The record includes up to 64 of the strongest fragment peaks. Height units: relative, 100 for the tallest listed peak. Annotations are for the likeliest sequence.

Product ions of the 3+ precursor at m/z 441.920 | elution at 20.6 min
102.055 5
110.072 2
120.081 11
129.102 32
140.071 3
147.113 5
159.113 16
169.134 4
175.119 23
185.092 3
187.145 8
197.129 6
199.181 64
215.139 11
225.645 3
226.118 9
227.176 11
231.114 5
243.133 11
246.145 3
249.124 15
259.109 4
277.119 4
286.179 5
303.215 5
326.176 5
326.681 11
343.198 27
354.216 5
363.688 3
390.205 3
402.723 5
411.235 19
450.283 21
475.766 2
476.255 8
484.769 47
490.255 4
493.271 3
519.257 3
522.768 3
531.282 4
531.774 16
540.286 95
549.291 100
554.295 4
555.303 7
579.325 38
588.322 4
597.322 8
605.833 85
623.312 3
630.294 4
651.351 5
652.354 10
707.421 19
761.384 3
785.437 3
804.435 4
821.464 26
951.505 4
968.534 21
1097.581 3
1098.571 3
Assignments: {"175.119": "y1 +R", "303.215": "y2 +K", "450.283": "y3 +F", "225.645": "y3^2", "579.325": "y4 +E", "707.421": "y5 +K", "354.216": "y5^2", "821.464": "y6 +N", "411.235": "y6^2", "968.534": "y7 +F", "484.769": "y7^2", "1097.581": "y8 +E", "549.291": "y8^2", "605.833": "y9^2 +I", "227.176": "b2 +II", "804.435": "y6-NH3", "402.723": "y6-NH3^2", "951.505": "y7-NH3", "475.766": "y7-H2O^2", "476.255": "y7-NH3^2", "540.286": "y8-H2O^2", "597.322": "y9-NH3^2", "199.181": "a2", "215.139": "IE-CO internal", "243.133": "IE internal", "249.124": "EF-CO internal", "259.109": "EF-H2O internal", "277.119": "EF internal", "390.205": "IEF internal", "519.257": "EFNK internal", "102.055": "immonium E", "120.081": "immonium F"}
Putative peptide: IIEFNKEFKR
Assignment confidence: 0.99
Formula: C62H98N16O16
Calculated monoisotopic mass: 1322.7347 Da
Share of listed intensity explained: 76%
Cleavages seen: 9 of 9
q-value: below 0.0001
From protein: Small ribosomal subunit protein bS1 (Celly_0178, F0RGI8)
Organism: Cellulophaga lytica
Neutral mass: 1322.738 Da
Order taken from the database: none

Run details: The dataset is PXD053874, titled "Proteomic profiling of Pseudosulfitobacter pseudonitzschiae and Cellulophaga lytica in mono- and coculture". The study covers Cellulophaga lytica and Pseudosulfitobacter pseudonitzschiae. Recorded for this sample: material: cells from agar colonies; medium: RMAR agar (1.2% agar). The sample was digested using trypsin. Instrument: Orbitrap Exploris 480; fragmentation: HCD.